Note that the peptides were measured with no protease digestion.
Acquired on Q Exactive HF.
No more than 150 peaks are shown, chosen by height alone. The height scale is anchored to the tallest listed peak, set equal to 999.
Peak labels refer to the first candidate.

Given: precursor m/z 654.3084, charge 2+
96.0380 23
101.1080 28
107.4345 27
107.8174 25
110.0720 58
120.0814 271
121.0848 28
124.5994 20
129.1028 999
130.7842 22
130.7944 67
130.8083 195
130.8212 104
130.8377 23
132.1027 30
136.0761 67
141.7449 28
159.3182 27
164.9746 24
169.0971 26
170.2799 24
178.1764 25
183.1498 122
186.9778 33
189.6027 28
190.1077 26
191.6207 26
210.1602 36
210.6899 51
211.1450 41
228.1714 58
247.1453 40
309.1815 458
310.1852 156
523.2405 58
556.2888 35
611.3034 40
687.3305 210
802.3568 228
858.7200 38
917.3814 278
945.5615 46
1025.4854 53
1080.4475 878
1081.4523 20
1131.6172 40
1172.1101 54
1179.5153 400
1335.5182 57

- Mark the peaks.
  556.2888 (y(4)), 687.3305 (y(5)), 802.3568 (y(6)), 917.3814 (y(7)), 1080.4475 (y(8)), 1179.5153 (y(9)), 228.1714 (b(2)), 210.1602 (b(2)-H2O), 211.1450 (b(2)-NH3), 101.1080 (a(1)), 120.0814 (imm F), 136.0761 (imm Y), 121.0848 (imm F iso1), 1081.4523 (y(8) iso1)

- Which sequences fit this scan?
  KVYDDMAFRY
Estimated probability: 99%

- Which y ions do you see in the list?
  y4, y5, y6, y7, y8 and y9.

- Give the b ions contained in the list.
  b2.